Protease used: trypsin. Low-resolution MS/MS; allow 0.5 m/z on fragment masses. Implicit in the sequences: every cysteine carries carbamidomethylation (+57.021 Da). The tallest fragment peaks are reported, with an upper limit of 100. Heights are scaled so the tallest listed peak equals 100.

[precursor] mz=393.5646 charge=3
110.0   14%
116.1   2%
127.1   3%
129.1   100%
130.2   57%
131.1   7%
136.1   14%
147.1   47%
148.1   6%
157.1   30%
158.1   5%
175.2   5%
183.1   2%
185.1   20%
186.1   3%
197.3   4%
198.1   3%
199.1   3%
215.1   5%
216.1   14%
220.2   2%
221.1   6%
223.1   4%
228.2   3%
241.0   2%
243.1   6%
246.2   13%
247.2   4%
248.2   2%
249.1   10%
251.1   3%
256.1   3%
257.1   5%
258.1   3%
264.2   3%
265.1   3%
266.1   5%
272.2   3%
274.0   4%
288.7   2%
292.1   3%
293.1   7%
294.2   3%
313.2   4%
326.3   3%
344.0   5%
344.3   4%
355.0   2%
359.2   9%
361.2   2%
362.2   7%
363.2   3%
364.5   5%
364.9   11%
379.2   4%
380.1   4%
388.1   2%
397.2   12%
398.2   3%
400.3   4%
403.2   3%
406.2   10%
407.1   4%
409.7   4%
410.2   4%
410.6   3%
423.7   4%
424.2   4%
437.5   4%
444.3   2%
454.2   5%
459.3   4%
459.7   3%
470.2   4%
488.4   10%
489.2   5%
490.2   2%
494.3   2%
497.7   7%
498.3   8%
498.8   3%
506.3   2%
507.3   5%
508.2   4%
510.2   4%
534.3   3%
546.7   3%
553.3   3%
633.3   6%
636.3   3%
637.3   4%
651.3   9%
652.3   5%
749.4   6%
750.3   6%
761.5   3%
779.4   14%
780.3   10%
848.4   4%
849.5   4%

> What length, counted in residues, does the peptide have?
It has 10 residues.

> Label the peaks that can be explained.
129.1	y1-H2O
136.1	immonium Y
147.1	y1
157.1	a2
185.1	b2
246.2	y2
359.2	y3
364.9	y9 3+
488.4	y4
651.3	y5
652.3	y5 13C
779.4	y6

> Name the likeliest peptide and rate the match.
{"SPSKKYELVK": 0.99}

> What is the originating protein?
Fetuin-B (Fetub, Q9QXC1), residues 183 to 192.